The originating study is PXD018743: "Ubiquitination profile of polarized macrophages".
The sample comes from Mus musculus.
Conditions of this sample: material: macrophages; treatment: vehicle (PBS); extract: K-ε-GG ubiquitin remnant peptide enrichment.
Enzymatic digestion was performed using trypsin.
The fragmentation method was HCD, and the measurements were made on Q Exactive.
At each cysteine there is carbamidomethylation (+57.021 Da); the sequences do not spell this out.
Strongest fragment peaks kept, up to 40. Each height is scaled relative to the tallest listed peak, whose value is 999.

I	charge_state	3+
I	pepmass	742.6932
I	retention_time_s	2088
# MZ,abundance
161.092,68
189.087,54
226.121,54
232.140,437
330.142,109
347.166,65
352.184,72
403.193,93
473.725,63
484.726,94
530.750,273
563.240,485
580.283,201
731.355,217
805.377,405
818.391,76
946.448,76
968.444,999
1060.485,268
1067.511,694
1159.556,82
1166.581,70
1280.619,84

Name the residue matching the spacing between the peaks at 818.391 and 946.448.
Spacing 128.057 -> glutamine (Q), residue mass 128.059.

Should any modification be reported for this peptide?
Yes. To be listed: a diglycine remnant of ubiquitin on K14.

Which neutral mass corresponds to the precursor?
2225.058 Da, the result of (m/z minus 1.00728) times 3.

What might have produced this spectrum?
TSDKGELSQNVVYK(gg)SEDGR [0.99]

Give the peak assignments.
232.14 (y2+) | 347.17 (y3+) | 563.24 (y5+) | 805.38 (y6+) | 403.19 (y6++) | 968.44 (y7+) | 484.73 (y7++) | 1067.51 (y8+) | 1166.58 (y9+) | 1280.62 (y10+) | 189.09 (b2+) | 731.36 (b7+) | 818.39 (b8+) | 946.45 (b9+) | 473.73 (b9++) | 1060.49 (b10+) | 530.75 (b10++) | 1159.56 (b11+) | 580.28 (b11++) | 330.14 (y3-NH3+) | 161.09 (a2+)

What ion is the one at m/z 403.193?
m/z 403.193, ion y6++, the last 6 residues (KSEDGR), charge 2+.